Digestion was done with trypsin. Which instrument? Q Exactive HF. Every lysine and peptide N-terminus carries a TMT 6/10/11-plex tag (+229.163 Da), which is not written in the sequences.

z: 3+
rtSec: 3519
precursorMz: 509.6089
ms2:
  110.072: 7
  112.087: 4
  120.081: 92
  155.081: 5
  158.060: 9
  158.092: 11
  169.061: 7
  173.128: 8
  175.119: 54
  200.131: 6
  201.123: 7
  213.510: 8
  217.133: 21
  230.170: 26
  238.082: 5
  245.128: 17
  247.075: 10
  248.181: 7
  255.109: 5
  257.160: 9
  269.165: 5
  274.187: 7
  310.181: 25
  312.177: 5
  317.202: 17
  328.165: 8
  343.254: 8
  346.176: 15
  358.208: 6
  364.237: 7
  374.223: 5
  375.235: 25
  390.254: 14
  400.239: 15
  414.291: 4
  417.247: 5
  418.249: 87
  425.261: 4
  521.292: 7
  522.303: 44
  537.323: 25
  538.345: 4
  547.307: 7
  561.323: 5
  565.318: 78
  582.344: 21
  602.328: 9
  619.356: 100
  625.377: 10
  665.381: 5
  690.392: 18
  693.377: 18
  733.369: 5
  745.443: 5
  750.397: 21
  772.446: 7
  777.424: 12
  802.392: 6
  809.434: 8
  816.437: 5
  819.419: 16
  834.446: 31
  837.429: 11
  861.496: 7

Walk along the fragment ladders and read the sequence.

The precursor has m/z 509.6089 and charge 3+, which gives a neutral mass of 1525.805 Da.

Stepping through the y ions from the C-terminus, beginning from water plus a proton (19.018):
y1 175.119: +156.101 = R
y2 274.187: +99.068 = V
y3 375.235: +101.048 = T
y4 522.303: +147.068 = F
y5 619.356: +97.053 = P
y6 690.392: +71.036 = A
y7 777.424: +87.032 = S
y8 834.446: +57.022 = G
From the final y ion to the whole peptide (MH+): 692.37 = an unassigned stretch

b ions, from the N-terminus, starting at a proton (1.007):
b1 317.202: +316.195 = S with the terminal +229.16
b2 418.249: +101.047 = T
b3 565.318: +147.069 = F
b4 693.377: +128.059 = Q
b5 750.397: +57.020 = G
b6 837.429: +87.032 = S

STFQGSAPFTVR matches; calculated mass 1525.809 Da.

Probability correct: 99%
Ions assigned: 619.356: y5, 120.081: F immonium, 418.249: b2, 565.318: b3, 175.119: y1, 522.303: y4, 834.446: y8, 230.170: cleaved tag, 537.323: a3, 375.235: y3, 310.181: y5(2+), 750.397: b5, 217.133: int. PF-CO, 693.377: b4, 690.392: y6, 245.128: int. PF, 317.202: b1, 819.419: b6-H2O, 346.176: int. PFT, 400.239: b2-H2O, 390.254: a2, 777.424: y7, 837.429: b6, 158.092: y1-NH3, 257.160: y2-NH3, 602.328: y5-NH3, 328.165: int. PFT-H2O, 809.434: a6, 173.128: int. TV-CO, 201.123: int. TV, 547.307: b3-H2O, 274.187: y2, 358.208: y3-NH3, 665.381: a4, 816.437: y8-H2O, 733.369: b5-NH3, 112.087: R-NH3 immonium